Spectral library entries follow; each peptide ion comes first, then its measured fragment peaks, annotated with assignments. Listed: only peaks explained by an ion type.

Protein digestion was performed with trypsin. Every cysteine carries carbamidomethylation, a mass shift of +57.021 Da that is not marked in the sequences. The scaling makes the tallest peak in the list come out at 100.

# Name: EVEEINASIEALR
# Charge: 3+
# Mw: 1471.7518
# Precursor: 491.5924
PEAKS
175.125: 79% (y1+)
201.124: 63% (a2+)
211.114: 67% (b2-H2O+)
271.183: 27% (y2-NH3+)
288.211: 32% (y2+)
314.171: 27% (int(IEA))
342.219: 16% (y3-NH3+)
354.166: 16% (int(EEI-H2O))
358.169: 19% (b3+)
359.239: 100% (y3+)
372.177: 16% (int(EEI))
469.209: 39% (b4-H2O+)
470.275: 33% (y4-H2O+)
471.258: 27% (y4-NH3+)
487.201: 16% (b4+)
488.281: 95% (y4+)
601.367: 75% (y5+)
688.415: 37% (y6+)
759.427: 44% (y7+)
785.364: 17% (b7+)
855.491: 19% (y8-H2O+)
873.450: 27% (y8+)
Chance of being right: 99%